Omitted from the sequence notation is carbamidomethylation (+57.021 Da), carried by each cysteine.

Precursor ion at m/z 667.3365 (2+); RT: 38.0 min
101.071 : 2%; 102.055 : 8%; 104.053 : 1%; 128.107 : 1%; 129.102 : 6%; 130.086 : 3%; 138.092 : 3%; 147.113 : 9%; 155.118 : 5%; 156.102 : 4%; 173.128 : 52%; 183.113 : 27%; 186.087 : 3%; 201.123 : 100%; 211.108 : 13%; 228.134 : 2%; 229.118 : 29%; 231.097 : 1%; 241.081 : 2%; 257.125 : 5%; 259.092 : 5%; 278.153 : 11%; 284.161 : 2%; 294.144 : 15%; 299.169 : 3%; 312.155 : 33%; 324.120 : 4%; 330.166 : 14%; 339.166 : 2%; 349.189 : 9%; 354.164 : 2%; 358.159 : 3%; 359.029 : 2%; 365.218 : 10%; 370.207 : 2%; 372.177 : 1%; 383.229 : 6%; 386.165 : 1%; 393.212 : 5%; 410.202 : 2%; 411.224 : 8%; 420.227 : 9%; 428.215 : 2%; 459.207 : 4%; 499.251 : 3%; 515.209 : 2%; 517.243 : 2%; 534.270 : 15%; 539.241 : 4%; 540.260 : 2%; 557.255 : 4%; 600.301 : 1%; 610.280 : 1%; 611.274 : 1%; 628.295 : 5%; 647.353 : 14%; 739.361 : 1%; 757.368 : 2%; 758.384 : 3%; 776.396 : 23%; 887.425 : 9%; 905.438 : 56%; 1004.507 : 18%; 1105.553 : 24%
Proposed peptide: EVTVEEINAAMK
Est. probability: 99%
Runners-up: n/a
Precursor mass error: -0.8 ppm; Backbone bonds with an ion: 10 of 11; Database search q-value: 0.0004; Measured neutral mass: 1332.658 Da
Ion assignments: a1 102.055, Imm-M 104.053, y1-H2O 129.102, y1-NH3 130.086, y1 147.113, NA internal 186.087, a2 201.123, b2-H2O 211.108, IN internal 228.134, b2 229.118, EE-CO internal 231.097, EE-H2O internal 241.081, NAA internal 257.125, EE internal 259.092, y2 278.153, INA internal 299.169, b3-H2O 312.155, b3 330.166, y3 349.189, EEI-H2O internal 354.164, VEE internal 358.159, INAA internal 370.207, EEI internal 372.177, b4-H2O 411.224, y4 420.227, EINA internal 428.215, TVEE internal 459.207, y5-NH3 517.243, y5 534.270, b5-H2O 540.260, y6 647.353, y7-H2O 758.384, y7 776.396, y8-H2O 887.425, y8 905.438, y9 1004.507, y10 1105.553

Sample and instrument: Proteins were digested with trypsin. Recorded with HCD fragmentation (instrument: Q Exactive HF).